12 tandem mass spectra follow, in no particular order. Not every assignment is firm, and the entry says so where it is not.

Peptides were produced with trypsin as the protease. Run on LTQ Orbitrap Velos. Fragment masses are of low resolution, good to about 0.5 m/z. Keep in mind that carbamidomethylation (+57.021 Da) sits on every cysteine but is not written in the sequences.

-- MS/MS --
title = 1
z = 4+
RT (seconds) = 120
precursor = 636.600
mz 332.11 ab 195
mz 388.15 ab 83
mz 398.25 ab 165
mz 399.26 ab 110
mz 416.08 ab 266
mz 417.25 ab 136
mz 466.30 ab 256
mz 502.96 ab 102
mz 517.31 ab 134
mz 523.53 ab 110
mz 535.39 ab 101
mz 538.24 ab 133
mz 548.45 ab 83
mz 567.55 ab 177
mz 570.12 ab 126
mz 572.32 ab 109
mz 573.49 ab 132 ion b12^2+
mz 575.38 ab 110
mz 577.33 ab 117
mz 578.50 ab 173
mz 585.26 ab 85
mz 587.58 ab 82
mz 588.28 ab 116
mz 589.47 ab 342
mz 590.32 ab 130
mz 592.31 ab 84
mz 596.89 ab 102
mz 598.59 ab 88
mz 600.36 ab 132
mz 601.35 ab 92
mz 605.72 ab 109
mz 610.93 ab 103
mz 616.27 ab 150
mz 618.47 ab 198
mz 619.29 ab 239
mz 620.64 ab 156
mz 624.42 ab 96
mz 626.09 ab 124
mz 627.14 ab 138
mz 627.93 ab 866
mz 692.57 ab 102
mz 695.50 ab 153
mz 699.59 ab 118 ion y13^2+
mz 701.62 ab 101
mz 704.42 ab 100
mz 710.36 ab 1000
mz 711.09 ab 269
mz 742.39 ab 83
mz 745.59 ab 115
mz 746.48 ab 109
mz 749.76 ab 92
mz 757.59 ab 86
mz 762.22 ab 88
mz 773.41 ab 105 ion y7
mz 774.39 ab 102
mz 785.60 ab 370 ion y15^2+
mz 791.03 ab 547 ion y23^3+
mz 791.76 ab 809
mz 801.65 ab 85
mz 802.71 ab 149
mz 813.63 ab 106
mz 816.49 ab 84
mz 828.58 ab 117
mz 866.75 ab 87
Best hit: ATSGVPGKFQTAIELIVGFVHGSVK via the M+1 peak [unlikely]; ATSGVPGKFQ(deam)TAIELIVGFVHGSVK [unlikely]
The extra dalton could be deamidation or an isotope peak.
Measured neutral mass: 2542.371 Da (M+1 peak)

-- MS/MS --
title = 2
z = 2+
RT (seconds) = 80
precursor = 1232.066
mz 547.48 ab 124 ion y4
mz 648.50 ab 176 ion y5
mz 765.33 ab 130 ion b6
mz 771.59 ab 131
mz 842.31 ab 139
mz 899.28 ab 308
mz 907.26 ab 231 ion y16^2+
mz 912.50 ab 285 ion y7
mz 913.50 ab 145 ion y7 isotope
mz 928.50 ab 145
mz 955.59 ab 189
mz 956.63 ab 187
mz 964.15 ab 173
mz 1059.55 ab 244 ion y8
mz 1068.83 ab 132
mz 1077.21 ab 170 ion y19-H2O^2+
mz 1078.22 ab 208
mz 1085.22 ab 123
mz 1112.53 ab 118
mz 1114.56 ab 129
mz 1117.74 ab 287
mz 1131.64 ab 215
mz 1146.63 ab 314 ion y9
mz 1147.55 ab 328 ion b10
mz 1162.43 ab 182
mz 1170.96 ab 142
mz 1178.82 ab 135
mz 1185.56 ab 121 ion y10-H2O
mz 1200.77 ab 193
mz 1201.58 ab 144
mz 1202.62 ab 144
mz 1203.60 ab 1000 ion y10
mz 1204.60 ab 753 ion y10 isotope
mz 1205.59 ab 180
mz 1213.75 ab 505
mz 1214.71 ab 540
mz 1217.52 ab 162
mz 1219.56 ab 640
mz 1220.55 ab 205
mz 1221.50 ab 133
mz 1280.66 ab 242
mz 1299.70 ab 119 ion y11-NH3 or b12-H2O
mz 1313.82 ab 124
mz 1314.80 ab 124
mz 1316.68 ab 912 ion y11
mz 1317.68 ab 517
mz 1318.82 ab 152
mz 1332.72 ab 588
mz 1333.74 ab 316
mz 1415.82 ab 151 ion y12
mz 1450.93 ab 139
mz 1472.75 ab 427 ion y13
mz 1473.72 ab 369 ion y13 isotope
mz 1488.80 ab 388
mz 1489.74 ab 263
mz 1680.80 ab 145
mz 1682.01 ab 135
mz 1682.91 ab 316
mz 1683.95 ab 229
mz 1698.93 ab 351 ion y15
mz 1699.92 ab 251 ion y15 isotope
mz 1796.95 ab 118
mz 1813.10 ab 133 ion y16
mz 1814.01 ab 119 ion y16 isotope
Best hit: YEQDDNP(ox)LGVIGSFTYTEKDR [possible]
Measured neutral mass: 2462.117 Da

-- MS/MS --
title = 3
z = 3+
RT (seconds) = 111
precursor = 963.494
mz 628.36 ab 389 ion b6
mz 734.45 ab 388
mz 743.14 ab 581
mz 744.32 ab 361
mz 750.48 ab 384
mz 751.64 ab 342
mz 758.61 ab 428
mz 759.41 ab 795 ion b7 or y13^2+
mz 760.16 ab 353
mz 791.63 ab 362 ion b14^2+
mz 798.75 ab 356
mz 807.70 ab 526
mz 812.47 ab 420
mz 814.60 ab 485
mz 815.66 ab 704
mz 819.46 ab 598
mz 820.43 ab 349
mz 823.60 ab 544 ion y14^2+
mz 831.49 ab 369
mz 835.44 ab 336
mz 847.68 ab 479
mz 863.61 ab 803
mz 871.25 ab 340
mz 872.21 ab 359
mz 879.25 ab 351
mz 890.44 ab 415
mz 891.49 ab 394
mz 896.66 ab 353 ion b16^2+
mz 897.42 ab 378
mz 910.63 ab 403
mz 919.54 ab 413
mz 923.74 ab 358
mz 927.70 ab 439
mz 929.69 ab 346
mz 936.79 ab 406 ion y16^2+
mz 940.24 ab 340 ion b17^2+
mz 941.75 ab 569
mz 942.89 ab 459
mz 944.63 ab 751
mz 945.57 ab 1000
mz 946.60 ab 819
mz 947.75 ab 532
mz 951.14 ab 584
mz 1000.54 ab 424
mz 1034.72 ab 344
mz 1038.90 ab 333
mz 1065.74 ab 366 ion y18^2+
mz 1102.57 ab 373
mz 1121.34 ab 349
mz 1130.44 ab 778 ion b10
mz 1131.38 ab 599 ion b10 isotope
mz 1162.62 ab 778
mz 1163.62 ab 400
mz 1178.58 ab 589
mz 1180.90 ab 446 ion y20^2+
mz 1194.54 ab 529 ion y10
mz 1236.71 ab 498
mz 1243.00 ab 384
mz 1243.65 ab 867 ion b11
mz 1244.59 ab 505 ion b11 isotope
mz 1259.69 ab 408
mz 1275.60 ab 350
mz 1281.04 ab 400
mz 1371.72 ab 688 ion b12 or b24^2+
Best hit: SLQEAVMEEIIKPILPSEW(diox)LNTSTK [likely]
Measured neutral mass: 2887.460 Da

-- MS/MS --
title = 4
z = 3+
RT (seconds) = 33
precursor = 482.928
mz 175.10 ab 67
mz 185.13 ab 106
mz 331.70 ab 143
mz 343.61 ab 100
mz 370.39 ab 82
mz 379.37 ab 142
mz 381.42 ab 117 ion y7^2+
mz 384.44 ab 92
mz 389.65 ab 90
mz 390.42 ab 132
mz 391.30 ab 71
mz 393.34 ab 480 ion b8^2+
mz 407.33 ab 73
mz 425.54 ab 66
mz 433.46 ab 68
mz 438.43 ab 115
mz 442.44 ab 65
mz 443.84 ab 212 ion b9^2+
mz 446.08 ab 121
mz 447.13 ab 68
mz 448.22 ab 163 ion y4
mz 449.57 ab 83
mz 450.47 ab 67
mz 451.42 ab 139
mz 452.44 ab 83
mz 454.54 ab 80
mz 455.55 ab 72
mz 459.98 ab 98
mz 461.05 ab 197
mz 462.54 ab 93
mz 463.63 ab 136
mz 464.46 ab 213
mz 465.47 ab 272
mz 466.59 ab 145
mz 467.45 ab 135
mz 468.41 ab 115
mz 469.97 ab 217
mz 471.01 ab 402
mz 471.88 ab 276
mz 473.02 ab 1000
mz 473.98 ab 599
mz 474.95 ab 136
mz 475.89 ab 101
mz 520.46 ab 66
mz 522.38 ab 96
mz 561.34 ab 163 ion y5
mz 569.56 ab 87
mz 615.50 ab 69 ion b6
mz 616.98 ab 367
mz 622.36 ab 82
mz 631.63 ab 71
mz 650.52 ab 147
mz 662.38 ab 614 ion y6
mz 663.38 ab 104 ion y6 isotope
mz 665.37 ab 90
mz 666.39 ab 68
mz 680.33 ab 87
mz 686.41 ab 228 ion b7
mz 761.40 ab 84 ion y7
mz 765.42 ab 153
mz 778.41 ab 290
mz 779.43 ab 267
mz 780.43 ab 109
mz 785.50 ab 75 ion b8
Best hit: KTIASNAVTIN(deam)GEK [probable]
Measured neutral mass: 1445.762 Da

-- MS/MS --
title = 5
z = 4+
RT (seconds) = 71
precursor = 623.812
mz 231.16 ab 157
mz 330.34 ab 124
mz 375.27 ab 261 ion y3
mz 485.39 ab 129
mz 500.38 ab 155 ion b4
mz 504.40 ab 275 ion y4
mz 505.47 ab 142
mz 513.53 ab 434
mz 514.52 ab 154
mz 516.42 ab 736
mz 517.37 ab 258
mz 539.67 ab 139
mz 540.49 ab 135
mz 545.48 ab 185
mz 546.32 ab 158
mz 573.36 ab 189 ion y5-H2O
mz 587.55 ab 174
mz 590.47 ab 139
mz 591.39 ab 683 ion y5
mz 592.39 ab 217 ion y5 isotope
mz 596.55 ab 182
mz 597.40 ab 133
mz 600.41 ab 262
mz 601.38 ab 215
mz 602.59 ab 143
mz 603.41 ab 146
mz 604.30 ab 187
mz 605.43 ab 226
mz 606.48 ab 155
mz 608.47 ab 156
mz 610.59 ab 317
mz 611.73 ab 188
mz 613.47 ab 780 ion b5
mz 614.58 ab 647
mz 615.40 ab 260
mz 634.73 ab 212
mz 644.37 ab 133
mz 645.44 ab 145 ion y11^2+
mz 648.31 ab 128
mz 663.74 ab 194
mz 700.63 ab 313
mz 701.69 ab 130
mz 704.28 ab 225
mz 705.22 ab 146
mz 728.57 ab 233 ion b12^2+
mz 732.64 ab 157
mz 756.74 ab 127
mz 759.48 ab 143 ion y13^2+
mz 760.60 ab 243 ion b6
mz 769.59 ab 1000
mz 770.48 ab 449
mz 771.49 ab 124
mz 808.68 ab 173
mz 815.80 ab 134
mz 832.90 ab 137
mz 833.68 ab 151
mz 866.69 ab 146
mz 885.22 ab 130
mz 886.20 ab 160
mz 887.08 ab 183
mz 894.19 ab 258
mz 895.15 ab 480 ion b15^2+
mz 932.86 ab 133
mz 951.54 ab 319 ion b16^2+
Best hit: RIETLFTNDLDHGP(ox)YISETVR [likely]; RIETLFTNDLDH(ox)GPYISETVR [unlikely]
The doubt is over which residue is modified.
Measured neutral mass: 2491.219 Da

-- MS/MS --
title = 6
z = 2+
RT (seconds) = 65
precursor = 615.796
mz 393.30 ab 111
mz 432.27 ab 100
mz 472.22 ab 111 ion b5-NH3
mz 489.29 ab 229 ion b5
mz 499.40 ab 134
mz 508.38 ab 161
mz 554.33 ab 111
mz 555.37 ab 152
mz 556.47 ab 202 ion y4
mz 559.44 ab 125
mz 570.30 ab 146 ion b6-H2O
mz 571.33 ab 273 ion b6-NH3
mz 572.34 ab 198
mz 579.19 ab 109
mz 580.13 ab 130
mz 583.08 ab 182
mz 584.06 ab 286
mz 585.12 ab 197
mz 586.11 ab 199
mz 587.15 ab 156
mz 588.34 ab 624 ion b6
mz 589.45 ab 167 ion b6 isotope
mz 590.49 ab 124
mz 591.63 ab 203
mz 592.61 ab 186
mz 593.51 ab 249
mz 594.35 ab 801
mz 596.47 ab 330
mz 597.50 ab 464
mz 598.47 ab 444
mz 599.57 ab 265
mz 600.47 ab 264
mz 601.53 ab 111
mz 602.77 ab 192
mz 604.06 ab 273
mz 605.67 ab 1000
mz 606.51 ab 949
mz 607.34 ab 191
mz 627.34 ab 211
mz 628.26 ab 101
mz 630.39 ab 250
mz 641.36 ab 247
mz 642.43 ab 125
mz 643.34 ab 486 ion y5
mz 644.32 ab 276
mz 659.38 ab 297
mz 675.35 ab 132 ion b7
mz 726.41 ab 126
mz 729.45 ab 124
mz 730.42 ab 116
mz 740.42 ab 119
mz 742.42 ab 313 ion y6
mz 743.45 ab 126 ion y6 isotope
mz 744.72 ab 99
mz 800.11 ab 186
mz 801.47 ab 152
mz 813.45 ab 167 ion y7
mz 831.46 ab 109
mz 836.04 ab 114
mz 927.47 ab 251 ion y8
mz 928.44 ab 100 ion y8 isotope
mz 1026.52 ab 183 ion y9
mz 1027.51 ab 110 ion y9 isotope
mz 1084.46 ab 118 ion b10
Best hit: GM(ox)VNAVSFM(diox)VK [probable]
Measured neutral mass: 1229.577 Da

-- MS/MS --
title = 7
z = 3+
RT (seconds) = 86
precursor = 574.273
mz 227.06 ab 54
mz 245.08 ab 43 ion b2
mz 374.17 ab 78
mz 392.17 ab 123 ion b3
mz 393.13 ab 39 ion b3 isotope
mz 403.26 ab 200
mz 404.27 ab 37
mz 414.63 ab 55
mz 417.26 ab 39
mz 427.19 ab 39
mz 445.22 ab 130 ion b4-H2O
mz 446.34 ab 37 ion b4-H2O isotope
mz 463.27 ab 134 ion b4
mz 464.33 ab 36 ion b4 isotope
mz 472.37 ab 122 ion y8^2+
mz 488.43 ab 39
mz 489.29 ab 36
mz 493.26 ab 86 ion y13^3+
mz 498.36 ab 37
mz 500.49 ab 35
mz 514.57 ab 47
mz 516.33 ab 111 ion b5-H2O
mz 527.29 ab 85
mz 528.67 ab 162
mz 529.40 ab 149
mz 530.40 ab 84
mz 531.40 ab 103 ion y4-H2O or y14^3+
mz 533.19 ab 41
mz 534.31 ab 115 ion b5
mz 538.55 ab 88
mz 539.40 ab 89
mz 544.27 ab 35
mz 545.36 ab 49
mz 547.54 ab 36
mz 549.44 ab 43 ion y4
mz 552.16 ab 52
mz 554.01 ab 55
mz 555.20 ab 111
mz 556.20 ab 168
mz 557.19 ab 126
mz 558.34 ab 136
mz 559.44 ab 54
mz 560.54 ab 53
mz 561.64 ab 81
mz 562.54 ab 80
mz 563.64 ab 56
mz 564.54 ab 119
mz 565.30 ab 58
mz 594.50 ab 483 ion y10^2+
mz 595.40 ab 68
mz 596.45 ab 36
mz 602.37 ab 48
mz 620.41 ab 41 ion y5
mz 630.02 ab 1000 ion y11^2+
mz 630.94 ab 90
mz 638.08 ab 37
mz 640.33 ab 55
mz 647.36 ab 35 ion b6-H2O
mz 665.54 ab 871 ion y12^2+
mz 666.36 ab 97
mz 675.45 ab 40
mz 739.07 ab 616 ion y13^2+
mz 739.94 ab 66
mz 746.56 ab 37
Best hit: (ac)-SDFAAMLDAHANFLR [probable]
Measured neutral mass: 1719.797 Da

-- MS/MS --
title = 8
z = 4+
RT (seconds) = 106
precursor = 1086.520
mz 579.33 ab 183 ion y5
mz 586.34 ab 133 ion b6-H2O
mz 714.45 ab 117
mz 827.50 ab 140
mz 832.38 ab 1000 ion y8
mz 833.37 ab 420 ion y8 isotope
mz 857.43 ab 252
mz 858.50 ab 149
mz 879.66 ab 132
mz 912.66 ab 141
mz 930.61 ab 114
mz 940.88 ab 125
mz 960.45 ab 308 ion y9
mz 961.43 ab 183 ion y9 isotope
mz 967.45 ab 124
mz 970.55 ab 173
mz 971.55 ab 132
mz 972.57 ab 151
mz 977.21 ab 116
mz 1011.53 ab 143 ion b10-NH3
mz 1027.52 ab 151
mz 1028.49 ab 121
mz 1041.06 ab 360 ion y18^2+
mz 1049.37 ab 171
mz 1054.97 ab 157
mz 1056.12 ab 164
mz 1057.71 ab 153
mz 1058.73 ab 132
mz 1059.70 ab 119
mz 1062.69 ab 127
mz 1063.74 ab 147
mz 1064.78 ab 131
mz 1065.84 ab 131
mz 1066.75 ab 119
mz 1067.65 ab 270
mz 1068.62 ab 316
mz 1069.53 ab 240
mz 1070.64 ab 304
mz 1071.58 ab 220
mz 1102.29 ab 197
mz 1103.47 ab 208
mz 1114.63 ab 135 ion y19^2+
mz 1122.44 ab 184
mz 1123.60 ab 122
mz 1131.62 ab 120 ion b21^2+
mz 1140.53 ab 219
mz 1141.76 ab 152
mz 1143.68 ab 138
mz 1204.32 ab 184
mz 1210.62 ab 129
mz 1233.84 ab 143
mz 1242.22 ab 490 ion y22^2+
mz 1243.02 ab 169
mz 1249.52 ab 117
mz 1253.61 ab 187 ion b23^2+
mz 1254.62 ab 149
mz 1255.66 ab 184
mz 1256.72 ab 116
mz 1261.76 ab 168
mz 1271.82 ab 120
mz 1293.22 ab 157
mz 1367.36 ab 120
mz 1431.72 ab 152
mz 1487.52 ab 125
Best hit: QASVFAPN(deam)VLILDQNM(ox)TPSAFFPSSYFTYQQPGVMSADR via the M+1 peak [possible]; QASVFAPNVLILDQNM(ox)TPSAFFPSSYFTYQQPGVMSADR via the M+2 peak [unlikely]; QASVFAPNVLILDQN(deam)M(ox)TPSAFFPSSYFTYQQPGVMSADR via the M+1 peak [unlikely]; Q(deam)ASVFAPNVLILDQNM(ox)TPSAFFPSSYFTYQQPGVMSADR via the M+1 peak [unlikely]
The extra dalton could be deamidation or an isotope peak.
Measured neutral mass: 4342.051 Da (M+1 peak)

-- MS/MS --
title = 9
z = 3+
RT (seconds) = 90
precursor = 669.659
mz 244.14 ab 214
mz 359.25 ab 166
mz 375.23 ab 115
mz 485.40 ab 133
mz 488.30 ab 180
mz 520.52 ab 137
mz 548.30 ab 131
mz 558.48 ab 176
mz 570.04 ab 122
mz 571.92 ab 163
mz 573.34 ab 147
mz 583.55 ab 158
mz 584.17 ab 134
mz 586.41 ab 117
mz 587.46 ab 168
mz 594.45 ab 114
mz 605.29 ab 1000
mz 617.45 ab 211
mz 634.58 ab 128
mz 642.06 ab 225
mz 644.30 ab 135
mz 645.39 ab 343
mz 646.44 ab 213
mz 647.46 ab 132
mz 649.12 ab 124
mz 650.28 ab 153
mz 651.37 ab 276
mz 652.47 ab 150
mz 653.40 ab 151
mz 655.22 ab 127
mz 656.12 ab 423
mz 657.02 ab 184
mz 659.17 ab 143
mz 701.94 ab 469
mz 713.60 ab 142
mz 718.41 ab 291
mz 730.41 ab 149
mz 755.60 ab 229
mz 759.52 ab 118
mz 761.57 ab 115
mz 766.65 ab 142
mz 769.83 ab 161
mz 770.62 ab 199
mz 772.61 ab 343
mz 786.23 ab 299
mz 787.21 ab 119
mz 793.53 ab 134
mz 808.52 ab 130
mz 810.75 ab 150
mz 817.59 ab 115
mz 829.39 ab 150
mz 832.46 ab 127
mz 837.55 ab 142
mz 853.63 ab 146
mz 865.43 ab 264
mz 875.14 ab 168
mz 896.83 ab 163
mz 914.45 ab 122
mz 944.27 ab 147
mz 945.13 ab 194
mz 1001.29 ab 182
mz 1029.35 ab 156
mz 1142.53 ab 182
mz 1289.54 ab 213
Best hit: no confident match
Measured neutral mass: 2005.955 Da

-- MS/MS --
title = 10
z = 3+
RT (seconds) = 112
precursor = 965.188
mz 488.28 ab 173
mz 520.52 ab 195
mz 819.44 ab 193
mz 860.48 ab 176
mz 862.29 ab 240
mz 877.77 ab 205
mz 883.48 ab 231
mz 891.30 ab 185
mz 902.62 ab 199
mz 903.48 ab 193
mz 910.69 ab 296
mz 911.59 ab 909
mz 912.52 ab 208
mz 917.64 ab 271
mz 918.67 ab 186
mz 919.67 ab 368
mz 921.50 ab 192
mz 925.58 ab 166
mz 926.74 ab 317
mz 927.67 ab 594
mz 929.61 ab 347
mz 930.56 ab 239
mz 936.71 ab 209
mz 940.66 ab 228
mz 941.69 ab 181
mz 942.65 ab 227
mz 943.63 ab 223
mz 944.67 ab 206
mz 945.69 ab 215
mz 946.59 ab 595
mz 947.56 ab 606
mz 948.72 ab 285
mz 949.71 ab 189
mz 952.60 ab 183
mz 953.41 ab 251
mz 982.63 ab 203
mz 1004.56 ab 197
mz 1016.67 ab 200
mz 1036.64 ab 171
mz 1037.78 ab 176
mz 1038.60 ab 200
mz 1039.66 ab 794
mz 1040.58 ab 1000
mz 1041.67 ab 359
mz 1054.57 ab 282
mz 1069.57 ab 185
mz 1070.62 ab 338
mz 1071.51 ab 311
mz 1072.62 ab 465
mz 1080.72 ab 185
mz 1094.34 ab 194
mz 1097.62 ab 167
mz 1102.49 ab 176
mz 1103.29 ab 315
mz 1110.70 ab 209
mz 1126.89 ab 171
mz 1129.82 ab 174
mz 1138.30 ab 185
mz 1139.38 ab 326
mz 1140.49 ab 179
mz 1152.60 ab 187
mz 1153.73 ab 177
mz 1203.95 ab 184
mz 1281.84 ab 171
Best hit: unknown
Measured neutral mass: 2892.542 Da

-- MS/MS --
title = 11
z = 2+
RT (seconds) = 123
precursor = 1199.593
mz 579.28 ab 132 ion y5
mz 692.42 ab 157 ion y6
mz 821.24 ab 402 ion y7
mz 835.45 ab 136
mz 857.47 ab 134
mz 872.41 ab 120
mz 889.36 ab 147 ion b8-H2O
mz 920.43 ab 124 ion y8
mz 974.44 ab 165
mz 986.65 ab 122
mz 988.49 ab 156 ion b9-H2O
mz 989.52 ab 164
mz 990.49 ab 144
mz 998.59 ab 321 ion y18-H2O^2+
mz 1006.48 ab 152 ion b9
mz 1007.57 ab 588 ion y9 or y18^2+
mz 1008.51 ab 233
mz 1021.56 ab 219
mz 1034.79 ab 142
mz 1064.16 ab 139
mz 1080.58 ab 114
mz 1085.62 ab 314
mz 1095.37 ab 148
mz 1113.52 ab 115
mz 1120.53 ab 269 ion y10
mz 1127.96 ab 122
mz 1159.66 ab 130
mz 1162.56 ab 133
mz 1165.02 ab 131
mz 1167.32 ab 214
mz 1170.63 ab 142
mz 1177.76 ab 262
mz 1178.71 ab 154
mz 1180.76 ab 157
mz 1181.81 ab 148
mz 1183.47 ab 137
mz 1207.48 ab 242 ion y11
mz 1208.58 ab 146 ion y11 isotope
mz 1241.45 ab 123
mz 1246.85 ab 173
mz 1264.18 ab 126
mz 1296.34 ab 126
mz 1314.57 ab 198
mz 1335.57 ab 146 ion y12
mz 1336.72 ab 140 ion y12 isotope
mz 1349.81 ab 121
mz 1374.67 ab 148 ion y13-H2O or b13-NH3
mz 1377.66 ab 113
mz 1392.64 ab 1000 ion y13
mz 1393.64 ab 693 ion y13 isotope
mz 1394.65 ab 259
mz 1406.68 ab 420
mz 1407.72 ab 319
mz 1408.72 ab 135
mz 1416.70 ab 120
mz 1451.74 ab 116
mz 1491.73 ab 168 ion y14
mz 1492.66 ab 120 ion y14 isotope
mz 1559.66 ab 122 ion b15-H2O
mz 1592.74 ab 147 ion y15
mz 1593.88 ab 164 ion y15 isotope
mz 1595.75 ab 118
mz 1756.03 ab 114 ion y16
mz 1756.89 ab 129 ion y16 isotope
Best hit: LAE(me)GEEYTVGQSISVELFADVK [unlikely]; LAEGEE(me)YTVGQSISVELFADVK [unlikely]; LAEGE(me)EYTVGQSISVELFADVK [unlikely]
The doubt is over which residue is modified.
Measured neutral mass: 2397.171 Da

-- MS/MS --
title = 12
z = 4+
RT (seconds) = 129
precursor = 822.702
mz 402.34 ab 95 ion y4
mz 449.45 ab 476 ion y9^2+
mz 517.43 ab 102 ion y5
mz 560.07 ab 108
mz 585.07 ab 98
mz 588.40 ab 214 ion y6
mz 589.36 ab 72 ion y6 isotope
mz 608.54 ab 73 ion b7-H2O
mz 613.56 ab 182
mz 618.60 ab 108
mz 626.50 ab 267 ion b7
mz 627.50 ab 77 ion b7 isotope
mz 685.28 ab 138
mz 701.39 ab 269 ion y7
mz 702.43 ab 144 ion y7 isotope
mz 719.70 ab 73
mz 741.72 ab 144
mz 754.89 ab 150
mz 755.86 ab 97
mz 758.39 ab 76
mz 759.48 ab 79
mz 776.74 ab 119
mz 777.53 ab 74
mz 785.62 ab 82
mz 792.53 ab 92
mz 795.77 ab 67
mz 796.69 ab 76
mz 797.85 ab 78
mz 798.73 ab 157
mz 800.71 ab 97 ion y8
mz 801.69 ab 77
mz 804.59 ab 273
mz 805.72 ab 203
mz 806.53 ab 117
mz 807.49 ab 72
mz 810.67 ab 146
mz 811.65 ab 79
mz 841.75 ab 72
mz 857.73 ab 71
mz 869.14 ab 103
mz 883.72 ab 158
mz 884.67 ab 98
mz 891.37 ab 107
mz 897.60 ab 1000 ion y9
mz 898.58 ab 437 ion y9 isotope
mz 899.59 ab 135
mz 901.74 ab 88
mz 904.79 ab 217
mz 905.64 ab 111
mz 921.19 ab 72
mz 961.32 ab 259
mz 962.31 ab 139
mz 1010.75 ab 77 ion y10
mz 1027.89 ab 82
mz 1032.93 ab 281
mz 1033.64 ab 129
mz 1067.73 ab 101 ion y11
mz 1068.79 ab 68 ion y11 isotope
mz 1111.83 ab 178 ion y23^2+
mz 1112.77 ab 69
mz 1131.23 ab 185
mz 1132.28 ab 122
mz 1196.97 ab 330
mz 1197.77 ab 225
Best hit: IVTGVGVPQ(deam)ITAVSDAVEALEGLGIPVIADGGIR [unlikely]
Measured neutral mass: 3286.779 Da